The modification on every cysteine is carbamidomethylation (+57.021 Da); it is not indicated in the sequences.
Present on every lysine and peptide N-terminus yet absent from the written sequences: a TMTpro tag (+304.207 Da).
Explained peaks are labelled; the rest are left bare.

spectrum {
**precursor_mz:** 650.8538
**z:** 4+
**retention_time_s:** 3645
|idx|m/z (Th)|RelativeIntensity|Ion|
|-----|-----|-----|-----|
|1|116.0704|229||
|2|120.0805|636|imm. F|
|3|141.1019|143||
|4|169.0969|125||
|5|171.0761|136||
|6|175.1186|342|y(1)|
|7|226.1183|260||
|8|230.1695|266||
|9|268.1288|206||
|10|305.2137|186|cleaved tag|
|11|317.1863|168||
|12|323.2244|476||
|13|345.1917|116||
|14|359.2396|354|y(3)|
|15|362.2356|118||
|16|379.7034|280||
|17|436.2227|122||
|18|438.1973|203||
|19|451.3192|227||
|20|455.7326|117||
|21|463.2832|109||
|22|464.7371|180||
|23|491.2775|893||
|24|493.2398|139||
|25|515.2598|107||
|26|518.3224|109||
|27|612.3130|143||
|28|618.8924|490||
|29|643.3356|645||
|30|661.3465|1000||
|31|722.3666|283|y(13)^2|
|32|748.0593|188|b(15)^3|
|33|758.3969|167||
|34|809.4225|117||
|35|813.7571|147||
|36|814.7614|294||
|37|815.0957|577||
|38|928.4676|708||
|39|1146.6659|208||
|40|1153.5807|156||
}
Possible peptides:
1) SKFADLSEAANRNNDALR | tentative, 60%

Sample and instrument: organism=Homo sapiens. Protein cleavage by trypsin. Fragment spectra were generated by HCD and measured on Orbitrap Exploris 480.